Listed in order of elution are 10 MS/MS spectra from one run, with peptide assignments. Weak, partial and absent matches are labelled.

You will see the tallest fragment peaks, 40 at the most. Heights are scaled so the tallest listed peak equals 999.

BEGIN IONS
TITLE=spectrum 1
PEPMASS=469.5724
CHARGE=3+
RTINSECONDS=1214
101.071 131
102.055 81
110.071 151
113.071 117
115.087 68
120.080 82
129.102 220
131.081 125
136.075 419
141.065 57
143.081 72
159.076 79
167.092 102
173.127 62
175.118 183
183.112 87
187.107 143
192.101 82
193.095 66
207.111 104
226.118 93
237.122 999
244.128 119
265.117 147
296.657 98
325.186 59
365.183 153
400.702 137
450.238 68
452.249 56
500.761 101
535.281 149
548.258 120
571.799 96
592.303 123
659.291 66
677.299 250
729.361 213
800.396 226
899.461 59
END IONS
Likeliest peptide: TYAATVAH[+57.0215]SVSSR, moderate, 70%
Peaks accounted for: imm H at 110.071 | internal-AA-CO at 115.087 | imm Y at 136.075 | internal-AA at 143.081 | y1 at 175.118 | internal-SV at 187.107 | internal-AAT-H2O at 226.118 | a2 at 237.122 | internal-AAT at 244.128 | b2 at 265.117 | y6^2 at 365.183 | y7^2 at 400.702 | y8^2 at 450.238 | y9^2 at 500.761 | y5 at 535.281 | y11^2 at 571.799 | y6 at 729.361 | y7 at 800.396 | y8 at 899.461

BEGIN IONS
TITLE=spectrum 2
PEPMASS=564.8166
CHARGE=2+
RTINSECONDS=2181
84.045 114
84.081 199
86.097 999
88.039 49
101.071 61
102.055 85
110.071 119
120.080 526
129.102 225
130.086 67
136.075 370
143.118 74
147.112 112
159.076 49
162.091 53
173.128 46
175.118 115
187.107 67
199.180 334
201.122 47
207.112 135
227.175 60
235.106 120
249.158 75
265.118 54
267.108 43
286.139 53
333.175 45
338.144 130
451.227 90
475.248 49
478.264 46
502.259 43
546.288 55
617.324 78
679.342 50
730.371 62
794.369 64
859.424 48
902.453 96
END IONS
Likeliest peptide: LIDGIAAAAE[+57.0215]K, moderate, 75%
Peaks accounted for: imm K-NH3 at 84.081 | imm L/I at 86.097 | imm D at 88.039 | y1-H2O at 129.102 | y1-NH3 at 130.086 | y1 at 147.112 | a2 at 199.180 | b2 at 227.175 | internal-IDG at 286.139 | y2 at 333.175 | y4 at 475.248 | y5 at 546.288 | y6 at 617.324 | y9 at 902.453

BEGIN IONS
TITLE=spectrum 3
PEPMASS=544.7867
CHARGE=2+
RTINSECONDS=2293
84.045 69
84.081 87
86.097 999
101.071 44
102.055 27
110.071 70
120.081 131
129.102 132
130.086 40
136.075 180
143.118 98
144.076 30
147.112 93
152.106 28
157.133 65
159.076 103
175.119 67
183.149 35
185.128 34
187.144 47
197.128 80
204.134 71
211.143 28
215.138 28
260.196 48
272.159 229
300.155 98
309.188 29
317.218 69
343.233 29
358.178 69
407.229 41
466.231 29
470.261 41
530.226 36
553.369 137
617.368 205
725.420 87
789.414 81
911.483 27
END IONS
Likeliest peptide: [+57.0215]-LEGDPLM[+15.9949]IK, weak, 60%; or LE[+57.0215]GDPLM[+15.9949]IK, very weak, 10%
Same sequence; the site is what is uncertain.
Peaks accounted for (best match): imm E-H2O at 84.045 | imm K-NH3 at 84.081 | imm L/I at 86.097 | imm E at 102.055 | y1-H2O at 129.102 | y1-NH3 at 130.086 | a1 at 143.118 | y1 at 147.112 | internal-PL-CO at 183.149 | internal-PL at 211.143 | y2 at 260.196 | a2 at 272.159 | b2 at 300.155 | y5^2 at 309.188 | y3-CH4SO at 343.233 | internal-PLM[+15.9949] at 358.178 | y3 at 407.229 | y5-CH4SO at 553.369 | y5 at 617.368 | y7-CH4SO at 725.420 | y7 at 789.414

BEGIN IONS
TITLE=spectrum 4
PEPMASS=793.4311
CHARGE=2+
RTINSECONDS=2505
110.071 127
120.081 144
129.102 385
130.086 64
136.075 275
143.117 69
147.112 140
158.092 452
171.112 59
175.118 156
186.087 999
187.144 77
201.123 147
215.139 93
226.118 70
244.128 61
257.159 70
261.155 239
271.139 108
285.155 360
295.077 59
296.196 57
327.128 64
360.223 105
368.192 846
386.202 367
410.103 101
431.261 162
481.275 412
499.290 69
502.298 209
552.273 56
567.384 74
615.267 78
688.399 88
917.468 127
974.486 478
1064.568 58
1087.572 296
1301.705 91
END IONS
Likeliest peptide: [+57.0215]-GAVTIIGGGDSVAAVNK, moderate, 75%
Peaks accounted for: y1-H2O at 129.102 | y1-NH3 at 130.086 | internal-AV-CO at 143.117 | y1 at 147.112 | a2 at 158.092 | internal-AV at 171.112 | b2 at 186.087 | internal-TI-CO at 187.144 | internal-VT at 201.123 | internal-TI at 215.139 | y2-NH3 at 244.128 | a3 at 257.159 | y2 at 261.155 | b3 at 285.155 | y3 at 360.223 | b4-H2O at 368.192 | b4 at 386.202 | y4 at 431.261 | b5-H2O at 481.275 | b5 at 499.290 | y5 at 502.298 | y7 at 688.399 | y10 at 917.468 | y11 at 974.486 | y12 at 1087.572 | y14 at 1301.705

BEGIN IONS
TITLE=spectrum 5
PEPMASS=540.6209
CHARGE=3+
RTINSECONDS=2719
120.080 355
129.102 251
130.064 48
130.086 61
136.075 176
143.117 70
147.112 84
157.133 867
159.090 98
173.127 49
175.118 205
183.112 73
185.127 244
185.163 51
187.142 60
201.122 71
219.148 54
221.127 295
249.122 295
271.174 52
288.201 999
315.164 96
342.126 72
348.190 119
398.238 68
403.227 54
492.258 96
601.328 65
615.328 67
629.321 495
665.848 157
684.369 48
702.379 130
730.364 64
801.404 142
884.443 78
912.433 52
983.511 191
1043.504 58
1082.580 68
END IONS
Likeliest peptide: not identified

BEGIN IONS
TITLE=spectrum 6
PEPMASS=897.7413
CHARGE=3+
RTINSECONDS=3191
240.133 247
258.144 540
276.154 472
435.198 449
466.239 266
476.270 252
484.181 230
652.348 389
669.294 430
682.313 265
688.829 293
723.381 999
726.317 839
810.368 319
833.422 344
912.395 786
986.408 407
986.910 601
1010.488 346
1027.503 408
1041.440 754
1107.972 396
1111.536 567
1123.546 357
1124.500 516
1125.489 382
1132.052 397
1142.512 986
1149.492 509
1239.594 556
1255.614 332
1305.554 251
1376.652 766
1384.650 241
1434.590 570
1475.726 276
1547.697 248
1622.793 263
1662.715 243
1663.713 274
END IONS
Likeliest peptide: RYDAYGWETYEIDGHDLETVEK isolated at M+2, very strong, 99%
Theoretical neutral mass: 2688.1980 Da
Peaks accounted for: y2-H2O at 258.144 | y2 at 276.154 | b3 at 435.198 | y4 at 476.270 | b5 at 669.294 | b6 at 726.317 | y7 at 833.422 | b7 at 912.395 | b16^2 at 986.408 | b16^2 iso1 at 986.910 | y9 at 1027.503 | b8 at 1041.440 | y11 at 1255.614 | b10 at 1305.554 | y12 at 1384.650 | b11 at 1434.590 | b13 at 1662.715 | b13 iso1 at 1663.713

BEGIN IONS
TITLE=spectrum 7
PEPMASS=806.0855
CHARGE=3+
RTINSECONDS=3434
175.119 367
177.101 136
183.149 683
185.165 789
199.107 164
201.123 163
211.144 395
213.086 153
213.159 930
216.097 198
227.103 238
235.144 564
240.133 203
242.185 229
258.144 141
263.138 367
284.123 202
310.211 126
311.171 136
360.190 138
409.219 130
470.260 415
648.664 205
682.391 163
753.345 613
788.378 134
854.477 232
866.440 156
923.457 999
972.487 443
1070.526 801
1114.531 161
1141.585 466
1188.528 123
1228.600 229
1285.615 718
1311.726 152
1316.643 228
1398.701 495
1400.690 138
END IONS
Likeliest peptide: VYPLPE[+57.0215]GYEGLTSVTAHDALVK, very weak, 20%; or VYPLPEGYE[+57.0215]GLTSVTAHDALVK, very weak, 20%
Same sequence; the site is what is uncertain.
Peaks accounted for (best match): a2 at 235.144 | b2 at 263.138 | b3 at 360.190 | y6 at 682.391 | y8 at 854.477 | y18^2 at 972.487 | y13 at 1311.726

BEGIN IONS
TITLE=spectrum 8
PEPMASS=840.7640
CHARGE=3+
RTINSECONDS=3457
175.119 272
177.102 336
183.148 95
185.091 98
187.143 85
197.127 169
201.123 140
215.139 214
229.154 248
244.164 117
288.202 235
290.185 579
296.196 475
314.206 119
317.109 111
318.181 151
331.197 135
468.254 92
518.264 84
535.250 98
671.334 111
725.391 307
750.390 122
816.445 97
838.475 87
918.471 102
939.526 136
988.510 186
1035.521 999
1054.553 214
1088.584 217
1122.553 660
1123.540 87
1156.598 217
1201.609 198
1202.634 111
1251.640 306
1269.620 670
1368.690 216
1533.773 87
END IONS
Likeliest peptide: [+57.0215]-FIADKLAGDPAYFDTLGTVHSPK, weak, 60%
Peaks accounted for: a1 at 177.102 | y2 at 244.164 | a2 at 290.185 | b2 at 318.181 | y3 at 331.197 | y4 at 468.254 | y7 at 725.391 | b7 at 816.445 | y8 at 838.475 | y9 at 939.526 | b9 at 988.510 | y10 at 1054.553 | b11 at 1156.598 | y11 at 1201.609

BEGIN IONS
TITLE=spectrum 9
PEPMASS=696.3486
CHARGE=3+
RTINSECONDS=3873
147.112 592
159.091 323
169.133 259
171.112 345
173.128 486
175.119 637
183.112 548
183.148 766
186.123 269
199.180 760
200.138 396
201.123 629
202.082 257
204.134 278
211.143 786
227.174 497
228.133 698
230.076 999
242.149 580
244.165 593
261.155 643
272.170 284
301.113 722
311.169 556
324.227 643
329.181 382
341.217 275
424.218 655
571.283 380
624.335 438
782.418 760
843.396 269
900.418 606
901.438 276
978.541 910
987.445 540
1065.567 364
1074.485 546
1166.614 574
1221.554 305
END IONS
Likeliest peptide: NDAPIIIQFSSGGSQFYGGK isolated at M+1, very strong, 99%
Theoretical neutral mass: 2085.0167 Da
Peaks accounted for: y1 at 147.112 | y2-H2O at 186.123 | a2 at 202.082 | y2 at 204.134 | b2 at 230.076 | y3 at 261.155 | b3 at 301.113 | internal-PII at 324.227 | y4 at 424.218 | y5 at 571.283 | b6 at 624.335 | y8 at 843.396 | y9 at 900.418 | y10 at 987.445 | y11 at 1074.485 | y12 at 1221.554

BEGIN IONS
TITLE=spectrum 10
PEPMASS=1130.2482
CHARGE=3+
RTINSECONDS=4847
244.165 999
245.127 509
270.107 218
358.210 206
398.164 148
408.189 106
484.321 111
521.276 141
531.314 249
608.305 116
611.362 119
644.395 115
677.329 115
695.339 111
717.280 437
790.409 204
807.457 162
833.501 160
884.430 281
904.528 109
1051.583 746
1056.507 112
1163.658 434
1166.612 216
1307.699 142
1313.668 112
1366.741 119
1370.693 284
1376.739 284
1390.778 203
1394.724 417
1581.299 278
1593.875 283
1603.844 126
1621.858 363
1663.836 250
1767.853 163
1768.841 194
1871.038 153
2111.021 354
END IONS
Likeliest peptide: unknown

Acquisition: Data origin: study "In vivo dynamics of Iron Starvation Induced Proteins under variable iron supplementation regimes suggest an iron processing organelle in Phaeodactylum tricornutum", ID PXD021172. Organism: Phaeodactylum tricornutum. The study follows the in vivo localisation of fluorescently tagged iron starvation induced proteins in the diatom Phaeodactylum tricornutum under different iron sources and iron status. A global proteomic analysis compared iron-deficient cells with iron-deficient cells exposed to the siderophore-analogue gallium-desferrichrome (Ga(III)-DFCH) to identify cellular responses to siderophores. Conditions of this sample: material: cells. Proteolysis: trypsin. Acquired on Q Exactive Plus.